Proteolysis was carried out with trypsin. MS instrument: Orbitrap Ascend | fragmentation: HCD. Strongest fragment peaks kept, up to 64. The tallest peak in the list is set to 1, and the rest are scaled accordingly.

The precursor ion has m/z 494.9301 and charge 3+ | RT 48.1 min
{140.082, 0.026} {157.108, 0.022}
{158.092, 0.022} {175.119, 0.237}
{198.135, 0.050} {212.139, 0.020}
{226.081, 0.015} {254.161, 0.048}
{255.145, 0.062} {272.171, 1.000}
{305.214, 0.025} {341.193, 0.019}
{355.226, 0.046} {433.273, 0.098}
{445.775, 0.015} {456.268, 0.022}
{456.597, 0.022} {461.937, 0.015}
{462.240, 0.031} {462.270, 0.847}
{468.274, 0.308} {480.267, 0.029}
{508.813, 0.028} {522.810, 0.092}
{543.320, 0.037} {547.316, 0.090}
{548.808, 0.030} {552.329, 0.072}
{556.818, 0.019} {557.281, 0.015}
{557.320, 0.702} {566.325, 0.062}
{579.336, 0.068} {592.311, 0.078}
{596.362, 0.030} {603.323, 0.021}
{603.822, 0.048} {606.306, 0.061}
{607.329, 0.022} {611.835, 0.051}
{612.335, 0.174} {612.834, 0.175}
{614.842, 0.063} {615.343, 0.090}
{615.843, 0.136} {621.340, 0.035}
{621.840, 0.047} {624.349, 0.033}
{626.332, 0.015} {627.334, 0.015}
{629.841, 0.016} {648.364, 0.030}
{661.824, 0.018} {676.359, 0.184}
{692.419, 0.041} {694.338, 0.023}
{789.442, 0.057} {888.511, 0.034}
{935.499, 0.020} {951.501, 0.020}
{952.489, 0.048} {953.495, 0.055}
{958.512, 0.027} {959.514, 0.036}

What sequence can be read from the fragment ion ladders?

Neutral precursor mass: 1481.768 Da, from m/z 494.9301 at charge 3+.

y series read C-terminus first; origin at water plus a proton (19.018):
y1 175.119: +156.101 = R
y2 272.171: +97.052 = P
y? 694.338: +422.167 = a gap of unknown composition
From the last y ion to the intact peptide (MH+): 788.44 = a gap of unknown composition

Reading from the N-terminal end, the b series starts at a proton (1.007):
b1 433.273: +432.266 = Q with the terminal +304.21
b2 547.316: +114.043 = N
b3 676.359: +129.043 = E
b4 789.442: +113.083 = L/I
b5 888.511: +99.069 = V

Across the two ladders, b 888.511 to the complement of y 272.171: 323.10 = tentatively C(+57.02) + Y, order unknown

These steps get as far as (tmtpro)-QNELV(323.10 Da)PR, leaving the gaps open. L stands for leucine or isoleucine, which have the same mass.

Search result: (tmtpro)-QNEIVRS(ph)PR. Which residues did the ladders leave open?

323.10: RS(ph), 323.099 by calculation
Peptide mass: 1481.768 Da (calculated).

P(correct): 0.99
Peak identities: 157.108 [y1-H2O], 158.092 [y1-NH3], 175.119 [y1], 254.161 [y2-H2O], 255.145 [y2-NH3], 272.171 [y2], 305.214 [intact tag], 341.193 [y3-H3PO4], 355.226 [y6-H3PO4++], 433.273 [b1], 462.270 [precursor-H3PO4+++], 522.810 [b6++], 547.316 [b2], 557.320 [b7-H3PO4++], 596.362 [y5-H3PO4], 606.306 [b7++], 648.364 [a3], 676.359 [b3], 694.338 [y5], 789.442 [b4], 888.511 [b5]